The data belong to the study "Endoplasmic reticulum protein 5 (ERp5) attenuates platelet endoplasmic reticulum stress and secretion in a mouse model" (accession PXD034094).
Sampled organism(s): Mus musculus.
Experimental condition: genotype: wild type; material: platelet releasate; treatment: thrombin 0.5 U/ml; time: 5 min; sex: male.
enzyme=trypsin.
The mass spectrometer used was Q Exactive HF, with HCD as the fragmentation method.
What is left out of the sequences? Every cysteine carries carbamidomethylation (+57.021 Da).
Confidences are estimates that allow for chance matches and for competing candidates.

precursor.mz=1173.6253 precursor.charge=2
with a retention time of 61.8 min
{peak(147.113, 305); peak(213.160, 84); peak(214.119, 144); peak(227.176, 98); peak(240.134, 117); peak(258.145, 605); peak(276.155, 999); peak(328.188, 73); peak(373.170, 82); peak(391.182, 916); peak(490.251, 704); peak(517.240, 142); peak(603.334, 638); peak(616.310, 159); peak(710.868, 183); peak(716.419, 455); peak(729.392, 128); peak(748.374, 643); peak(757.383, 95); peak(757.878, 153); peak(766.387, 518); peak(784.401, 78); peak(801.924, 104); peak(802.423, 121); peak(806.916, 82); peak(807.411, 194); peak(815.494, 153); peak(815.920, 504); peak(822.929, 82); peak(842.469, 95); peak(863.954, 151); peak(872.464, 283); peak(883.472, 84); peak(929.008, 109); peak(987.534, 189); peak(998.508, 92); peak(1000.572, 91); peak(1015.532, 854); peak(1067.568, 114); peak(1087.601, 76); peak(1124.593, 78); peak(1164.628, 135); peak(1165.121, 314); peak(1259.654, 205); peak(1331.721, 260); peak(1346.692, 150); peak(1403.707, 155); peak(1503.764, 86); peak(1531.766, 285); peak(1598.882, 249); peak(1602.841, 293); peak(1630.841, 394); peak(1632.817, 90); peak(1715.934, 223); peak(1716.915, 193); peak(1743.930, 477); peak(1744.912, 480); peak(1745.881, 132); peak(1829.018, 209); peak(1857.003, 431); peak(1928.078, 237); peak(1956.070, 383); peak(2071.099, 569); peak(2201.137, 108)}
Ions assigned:
- y2, 276.16
- y3, 391.18
- b9, 1015.53
- y4, 490.25
- b6, 748.37
- y5, 603.33
- y2-18, 258.15
- b19, 2071.10
- b14(2+), 766.39
- b15(2+), 815.92
- b16, 1743.93
- y6, 716.42
- b17, 1857.00
- b15, 1630.84
- b18, 1956.07
- precursor-17(2+), 1165.12
- y1, 147.11
- a15, 1602.84
- b14, 1531.77
- b16(2+), 872.46
- y12, 1331.72
- y15, 1598.88
- a18, 1928.08
- a16, 1715.93
- a17, 1829.02
- b11, 1259.65
- b15-17(2+), 807.41
- a9, 987.53
- internal PFSGQV, 616.31
- b13, 1403.71
- b14-17(2+), 757.88
- y7, 815.49
- b16-17(2+), 863.95
- b12, 1346.69
- b2, 214.12
- internal PFSGQ, 517.24
- precursor-18(2+), 1164.63
- b17(2+), 929.01
- internal LL, 227.18
- b14-18(2+), 757.38
- b9-17, 998.51
- y9, 1000.57
- a14, 1503.76
- internal VL, 213.16
- b15-18(2+), 806.92
- y3-18, 373.17
- y10, 1087.60
- internal LVD, 328.19
Proposed peptide: VNTNYRPGLPFSGQVLLVDEK
Probability: 0.99
Not ruled out: none in contention
PTMs: none | Molecular formula: C106H168N28O32 | Share of listed intensity explained: 87% | From protein: Pregnancy zone protein (Pzp, Q61838) | Residues: 354-374 | Organism: Mus musculus | Neutral mass: 2345.236 Da